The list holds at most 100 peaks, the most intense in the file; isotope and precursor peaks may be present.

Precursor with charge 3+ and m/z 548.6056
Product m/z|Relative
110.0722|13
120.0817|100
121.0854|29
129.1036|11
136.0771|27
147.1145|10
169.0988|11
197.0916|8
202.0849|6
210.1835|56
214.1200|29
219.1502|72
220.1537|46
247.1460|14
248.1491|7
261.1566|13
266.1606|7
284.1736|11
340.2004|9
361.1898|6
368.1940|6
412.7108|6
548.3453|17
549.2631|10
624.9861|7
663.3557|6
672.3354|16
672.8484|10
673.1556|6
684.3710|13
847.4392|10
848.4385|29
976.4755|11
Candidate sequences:
1. VNSPGGGVYESAEIHK [0.90]
Formula: C71H110N20O25 | Precursor error: -0.1 ppm | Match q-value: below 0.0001 | Residues the ladder does not order: V1-N2, P4-V8, Y9-E10, S11-I14
Peak assignments: b2 (214.1200), Imm-Y (136.0771), y13(2+) (672.3354), y6 (684.3710), Imm-H (110.0722), y1-H2O (129.1036), y8 (976.4755), y2 (284.1736), y1 (147.1145), b2-NH3 (197.0916), y2-H2O (266.1606), int PGGGV (368.1940)

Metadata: organism=Bacillus subtilis subsp. subtilis str. 168. Sample details: strain: 168. The protease here was trypsin. Which instrument? Q Exactive.